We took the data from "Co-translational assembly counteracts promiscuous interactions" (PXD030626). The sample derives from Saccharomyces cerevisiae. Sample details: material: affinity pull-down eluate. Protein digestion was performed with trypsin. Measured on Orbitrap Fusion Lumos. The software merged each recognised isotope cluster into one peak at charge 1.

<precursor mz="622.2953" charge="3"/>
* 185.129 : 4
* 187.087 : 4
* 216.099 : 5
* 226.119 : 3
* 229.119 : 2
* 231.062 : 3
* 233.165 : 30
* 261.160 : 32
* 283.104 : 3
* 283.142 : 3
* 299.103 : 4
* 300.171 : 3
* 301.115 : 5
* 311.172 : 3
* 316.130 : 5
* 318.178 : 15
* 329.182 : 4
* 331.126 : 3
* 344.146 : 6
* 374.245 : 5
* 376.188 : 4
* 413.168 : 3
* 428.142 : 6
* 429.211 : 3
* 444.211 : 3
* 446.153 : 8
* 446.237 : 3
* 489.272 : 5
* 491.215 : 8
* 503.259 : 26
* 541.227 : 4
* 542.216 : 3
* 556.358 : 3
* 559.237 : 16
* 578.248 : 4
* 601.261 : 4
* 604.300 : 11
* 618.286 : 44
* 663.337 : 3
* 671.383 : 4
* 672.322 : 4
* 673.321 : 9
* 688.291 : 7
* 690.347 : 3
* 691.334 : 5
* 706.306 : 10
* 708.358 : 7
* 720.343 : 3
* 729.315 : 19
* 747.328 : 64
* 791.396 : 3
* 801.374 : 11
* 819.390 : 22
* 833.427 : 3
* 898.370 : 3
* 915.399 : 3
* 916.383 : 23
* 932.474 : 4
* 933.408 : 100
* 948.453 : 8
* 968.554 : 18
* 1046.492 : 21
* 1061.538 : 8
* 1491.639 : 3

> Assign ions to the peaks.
{"318.178": "y3 +GNK", "446.237": "y4 +Q", "503.259": "y5 +G", "618.286": "y6 +D", "747.328": "y7 +E", "933.408": "y8 +W", "1046.492": "y9 +I", "1491.639": "y13", "261.160": "b2 +IF", "374.245": "b3 +I", "489.272": "b4 +D", "604.300": "b5 +D", "691.334": "b6 +S", "819.390": "b7 +Q", "932.474": "b8 +I", "429.211": "y4-NH3", "601.261": "y6-NH3", "729.315": "y7-H2O", "915.399": "y8-H2O", "916.383": "y8-NH3", "673.321": "b6-H2O", "801.374": "b7-H2O", "233.165": "a2", "663.337": "a6", "791.396": "a7", "216.099": "internal SQ", "229.119": "internal ID", "231.062": "internal DD", "300.171": "internal IW", "301.115": "internal DGQ", "311.172": "internal SQI-H2O", "316.130": "internal WE", "329.182": "internal SQI", "331.126": "internal DSQ", "344.146": "internal IDD", "376.188": "internal FID", "444.211": "internal DSQI", "446.153": "internal DDSQ", "491.215": "internal FIDD"}

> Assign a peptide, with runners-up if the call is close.
IFIDDSQIWEDGQGNK
Conf.: 0.99

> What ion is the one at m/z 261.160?
The m/z 261.160 peak is b2, meaning the first 2 residues (IF), charge 1+.

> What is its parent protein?
DNA-directed RNA polymerase I subunit RPA135 (RPA135, P22138), residues 1151 to 1166.

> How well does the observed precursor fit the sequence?
+0.1 ppm, based on a calculated m/z of 622.2952.

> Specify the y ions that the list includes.
y3, y4, y5, y6, y7, y8, y9 and y13.